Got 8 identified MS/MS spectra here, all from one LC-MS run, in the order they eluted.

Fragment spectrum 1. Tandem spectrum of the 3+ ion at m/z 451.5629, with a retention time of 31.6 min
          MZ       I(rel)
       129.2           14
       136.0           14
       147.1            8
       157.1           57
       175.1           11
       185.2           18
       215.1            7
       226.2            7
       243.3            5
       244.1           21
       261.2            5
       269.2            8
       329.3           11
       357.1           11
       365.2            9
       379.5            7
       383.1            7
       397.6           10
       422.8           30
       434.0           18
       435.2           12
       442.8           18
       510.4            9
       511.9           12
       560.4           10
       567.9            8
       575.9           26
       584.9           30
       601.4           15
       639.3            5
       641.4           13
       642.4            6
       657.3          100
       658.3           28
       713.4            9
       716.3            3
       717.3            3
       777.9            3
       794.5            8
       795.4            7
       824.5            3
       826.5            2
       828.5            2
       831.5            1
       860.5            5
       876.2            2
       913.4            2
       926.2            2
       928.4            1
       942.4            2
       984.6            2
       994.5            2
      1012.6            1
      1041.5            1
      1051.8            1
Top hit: ALENMHPSAVQR, 99%
Calculated mass: 1351.6667 Da
Neutral mass: 1351.667 Da
Order taken from the database: E3-M5, S8-Q11
Ions assigned:
657.3: y6
157.1: a2 or y1-H2O
584.9: y10²⁺
658.3: y6 iso1
575.9: y10-H2O²⁺
185.2: b2
641.4: y11²⁺
329.3: y6²⁺
175.1: y1
397.6: b7²⁺ or y7²⁺
560.4: y5
794.5: y7
639.3: y6-H2O

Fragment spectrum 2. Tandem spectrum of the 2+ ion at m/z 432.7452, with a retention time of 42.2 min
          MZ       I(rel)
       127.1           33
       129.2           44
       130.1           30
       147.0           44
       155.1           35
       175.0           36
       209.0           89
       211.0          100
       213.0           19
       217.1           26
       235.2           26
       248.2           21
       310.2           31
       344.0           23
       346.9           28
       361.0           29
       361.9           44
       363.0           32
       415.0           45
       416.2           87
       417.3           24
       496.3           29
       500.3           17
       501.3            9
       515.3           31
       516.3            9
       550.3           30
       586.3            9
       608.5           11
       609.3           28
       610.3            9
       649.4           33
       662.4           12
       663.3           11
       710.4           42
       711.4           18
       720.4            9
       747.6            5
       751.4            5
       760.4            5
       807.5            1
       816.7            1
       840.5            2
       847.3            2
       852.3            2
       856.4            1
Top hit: GPTLSVYK, 99%
Calculated mass: 863.4753 Da
Neutral mass: 863.476 Da
Order taken from the database: S5-V6
Ions assigned:
147.0: y1
129.2: y1-H2O
710.4: y6
155.1: b2
127.1: a2
310.2: y2
496.3: y4
609.3: y5
346.9: y6-H2O²⁺
711.4: y6 iso1
610.3: y5 iso1
807.5: y7

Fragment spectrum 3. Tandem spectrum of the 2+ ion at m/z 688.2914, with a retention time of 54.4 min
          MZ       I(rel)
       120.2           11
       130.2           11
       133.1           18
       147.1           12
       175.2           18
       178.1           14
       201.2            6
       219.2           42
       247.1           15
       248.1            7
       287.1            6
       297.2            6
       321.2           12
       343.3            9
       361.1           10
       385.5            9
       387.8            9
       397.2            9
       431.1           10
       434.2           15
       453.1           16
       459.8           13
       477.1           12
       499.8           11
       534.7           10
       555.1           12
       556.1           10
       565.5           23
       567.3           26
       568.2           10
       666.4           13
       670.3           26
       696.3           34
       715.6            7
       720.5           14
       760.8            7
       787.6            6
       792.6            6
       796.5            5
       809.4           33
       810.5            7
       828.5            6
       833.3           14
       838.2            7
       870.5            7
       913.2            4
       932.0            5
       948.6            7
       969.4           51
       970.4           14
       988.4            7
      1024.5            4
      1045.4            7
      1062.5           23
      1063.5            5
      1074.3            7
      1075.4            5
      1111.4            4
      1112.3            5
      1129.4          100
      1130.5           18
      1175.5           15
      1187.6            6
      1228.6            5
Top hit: FVC[Carbamidomethyl]C[Carbamidomethyl]IENYDR, 99%
Calculated mass: 1374.5697 Da
Neutral mass: 1374.568 Da
Order taken from the database: E6-N7, Y8-D9
Ions assigned:
1129.4: y8
969.4: y7
219.2: a2
696.3: y5
809.4: y6
567.3: y4 or b4
565.5: y8²⁺
175.2: y1
1130.5: y8 iso1
453.1: y3
247.1: b2
970.4: y7 iso1
810.5: y6 iso1
1228.6: y9
1112.3: y8-NH3
1111.4: y8-H2O

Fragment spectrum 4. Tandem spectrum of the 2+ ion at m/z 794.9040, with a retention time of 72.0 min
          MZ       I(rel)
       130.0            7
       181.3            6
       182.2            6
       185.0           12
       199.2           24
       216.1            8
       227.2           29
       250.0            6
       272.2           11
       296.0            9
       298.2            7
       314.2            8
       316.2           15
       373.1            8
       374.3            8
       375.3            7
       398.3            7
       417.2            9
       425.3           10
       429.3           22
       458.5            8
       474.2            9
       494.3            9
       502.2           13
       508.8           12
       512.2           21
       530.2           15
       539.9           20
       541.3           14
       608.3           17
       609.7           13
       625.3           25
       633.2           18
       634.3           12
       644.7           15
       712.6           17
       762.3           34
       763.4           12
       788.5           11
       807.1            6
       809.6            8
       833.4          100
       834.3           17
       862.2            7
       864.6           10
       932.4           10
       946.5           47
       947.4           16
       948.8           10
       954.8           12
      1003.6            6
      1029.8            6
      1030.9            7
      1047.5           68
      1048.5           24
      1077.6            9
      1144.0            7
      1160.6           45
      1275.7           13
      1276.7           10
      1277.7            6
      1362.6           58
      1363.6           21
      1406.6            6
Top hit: LLSDITIAESNC[Carbamidomethyl]PR, 99%
Calculated mass: 1587.7927 Da
Neutral mass: 1587.793 Da
Order taken from the database: S10-C12, P13-R14
Ions assigned:
833.4: y7
1047.5: y9
1362.6: y12
946.5: y8
1160.6: y10
762.3: y6
227.2: b2
625.3: b6-H2O
1048.5: y9 iso1
199.2: a2
429.3: b4
1363.6: y12 iso1
633.2: y5
834.3: y7 iso1
947.4: y8 iso1
1275.7: y11
763.4: y6 iso1
272.2: y2
1276.7: y11 iso1
417.2: y7²⁺
314.2: b3

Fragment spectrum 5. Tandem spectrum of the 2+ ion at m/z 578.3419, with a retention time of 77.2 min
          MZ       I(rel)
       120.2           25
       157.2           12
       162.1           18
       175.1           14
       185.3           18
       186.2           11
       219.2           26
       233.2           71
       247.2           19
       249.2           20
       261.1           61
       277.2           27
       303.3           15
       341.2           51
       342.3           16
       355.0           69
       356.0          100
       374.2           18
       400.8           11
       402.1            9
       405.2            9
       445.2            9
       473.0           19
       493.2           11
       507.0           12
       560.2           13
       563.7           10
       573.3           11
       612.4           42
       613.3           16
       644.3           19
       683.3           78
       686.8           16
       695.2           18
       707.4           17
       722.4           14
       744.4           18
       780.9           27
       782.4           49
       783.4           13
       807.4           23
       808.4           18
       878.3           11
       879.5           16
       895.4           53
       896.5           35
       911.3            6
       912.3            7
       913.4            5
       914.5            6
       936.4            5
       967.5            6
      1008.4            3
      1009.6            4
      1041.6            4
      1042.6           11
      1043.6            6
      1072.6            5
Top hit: LFLVAPSSPPK, 99%
Calculated mass: 1154.6699 Da
Neutral mass: 1154.669 Da
Order taken from the database: P6-S8
Ions assigned:
683.3: y7
233.2: a2
261.1: b2
895.4: y9
341.2: y3
782.4: y8
612.4: y6
896.5: y9 iso1
120.2: immonium F
374.2: b3
613.3: y6 iso1
783.4: y8 iso1
1042.6: y10
445.2: a4
912.3: b9
1043.6: y10 iso1
913.4: b9 iso1
1009.6: b10

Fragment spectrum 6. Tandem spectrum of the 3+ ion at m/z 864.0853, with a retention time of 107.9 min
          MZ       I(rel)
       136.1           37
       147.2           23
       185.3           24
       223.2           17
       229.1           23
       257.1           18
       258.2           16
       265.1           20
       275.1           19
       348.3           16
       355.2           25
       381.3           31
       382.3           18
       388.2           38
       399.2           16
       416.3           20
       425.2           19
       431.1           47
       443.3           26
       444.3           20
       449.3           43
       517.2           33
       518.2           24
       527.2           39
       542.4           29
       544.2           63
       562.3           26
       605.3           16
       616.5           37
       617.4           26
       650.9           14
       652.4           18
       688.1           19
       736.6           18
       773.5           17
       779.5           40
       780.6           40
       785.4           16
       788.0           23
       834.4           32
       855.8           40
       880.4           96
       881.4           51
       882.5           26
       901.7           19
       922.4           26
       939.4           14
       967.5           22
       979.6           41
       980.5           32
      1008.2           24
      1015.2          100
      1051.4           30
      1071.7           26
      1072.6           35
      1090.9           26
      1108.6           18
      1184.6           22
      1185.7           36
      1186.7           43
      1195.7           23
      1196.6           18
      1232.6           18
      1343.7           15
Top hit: ALYTLPEQGDC[Carbamidomethyl]FSEVTYVELQK, 99%
Calculated mass: 2589.2309 Da
Neutral mass: 2589.234 Da
Order taken from the database: A1-L2, P6-F12
Ions assigned:
1015.2: y17²⁺
880.4: y7
881.4: y7 iso1
449.3: b4
979.6: y8
779.5: y6
855.8: b15²⁺
388.2: y3
616.5: y5
136.1: immonium Y
517.2: y4
980.5: y8 iso1
1071.7: y18²⁺
562.3: b5
185.3: b2
1195.7: y10
147.2: y1
275.1: y2
257.1: y2-H2O
1196.6: y10 iso1
1108.6: y9
348.3: b3

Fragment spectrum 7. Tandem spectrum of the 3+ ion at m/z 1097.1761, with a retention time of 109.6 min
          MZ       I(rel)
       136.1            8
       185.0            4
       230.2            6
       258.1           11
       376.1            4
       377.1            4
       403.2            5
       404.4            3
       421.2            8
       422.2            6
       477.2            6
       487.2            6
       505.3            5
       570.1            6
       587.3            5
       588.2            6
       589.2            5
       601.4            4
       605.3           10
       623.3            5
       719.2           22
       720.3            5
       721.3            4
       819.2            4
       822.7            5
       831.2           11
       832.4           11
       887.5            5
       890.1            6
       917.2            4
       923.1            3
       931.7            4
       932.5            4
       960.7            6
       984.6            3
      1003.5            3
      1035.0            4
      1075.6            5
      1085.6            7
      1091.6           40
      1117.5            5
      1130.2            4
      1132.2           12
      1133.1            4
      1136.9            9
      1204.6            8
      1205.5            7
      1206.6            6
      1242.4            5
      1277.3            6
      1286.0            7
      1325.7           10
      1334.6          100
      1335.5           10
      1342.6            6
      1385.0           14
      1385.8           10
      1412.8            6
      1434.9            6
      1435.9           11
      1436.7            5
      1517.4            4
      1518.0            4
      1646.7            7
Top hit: QEYTTPSGYLTESSVSFAHSWVLPAESC[Carbamidomethyl]R, 99%
Calculated mass: 3288.5034 Da
Neutral mass: 3288.506 Da
Order taken from the database: Q1-E2, P6-S7, G8-Y9, T11-E12, S13-V15, S16-F17, A18-H19, W21-V22, P24-E26, S27-R29
Ions assigned:
1334.6: b24²⁺ or y24²⁺
1091.6: parent-H2O³⁺
719.2: y6
1385.0: y25²⁺
1132.2: y20²⁺
258.1: b2
832.4: y7
605.3: b5-H2O
421.2: b3
136.1: immonium Y
1204.6: y10
1205.5: y10 iso1
1646.7: y14
230.2: a2
960.7: y17²⁺
1434.9: b26²⁺
1412.8: y12
1342.6: a12
505.3: b4-NH3
1075.6: y19²⁺
623.3: b5
1242.4: y22²⁺
1117.5: y9
403.2: b3-H2O

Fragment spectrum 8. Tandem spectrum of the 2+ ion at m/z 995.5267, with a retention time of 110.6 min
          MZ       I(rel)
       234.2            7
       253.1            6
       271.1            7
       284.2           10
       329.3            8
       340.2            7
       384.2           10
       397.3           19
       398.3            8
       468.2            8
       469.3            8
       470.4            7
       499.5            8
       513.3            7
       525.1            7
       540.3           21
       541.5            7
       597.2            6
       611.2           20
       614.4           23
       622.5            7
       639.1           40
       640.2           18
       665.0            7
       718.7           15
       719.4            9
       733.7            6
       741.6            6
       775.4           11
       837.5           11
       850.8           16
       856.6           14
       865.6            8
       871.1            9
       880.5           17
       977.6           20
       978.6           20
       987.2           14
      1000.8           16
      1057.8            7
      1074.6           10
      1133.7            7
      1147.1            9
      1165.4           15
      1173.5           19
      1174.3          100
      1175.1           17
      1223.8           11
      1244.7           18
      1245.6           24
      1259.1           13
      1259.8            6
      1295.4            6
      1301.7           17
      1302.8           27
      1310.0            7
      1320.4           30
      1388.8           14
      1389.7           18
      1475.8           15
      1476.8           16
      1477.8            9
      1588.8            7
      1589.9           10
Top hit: GGSSILSSGPPQFYIGLGPR, 90%
Calculated mass: 1989.0320 Da
Neutral mass: 1989.039 Da
Order taken from the database: G1-I5, P10-F13, Y14-I15, G16-L17, G18-R20
Ions assigned:
1244.7: y11
1301.7: y12
1476.8: y14 iso1
1475.8: y14
1388.8: y13
775.4: y7
384.2: b5-H2O
499.5: y5
329.3: y3
1588.8: y15
271.1: b4-H2O

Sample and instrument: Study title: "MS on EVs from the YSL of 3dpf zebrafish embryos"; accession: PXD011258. organism=Danio rerio. Conditions of this sample: material: extracellular vesicles. enzyme=trypsin. Acquired on LTQ Orbitrap with HCD. The fragment scans are low resolution (about ±0.5 m/z).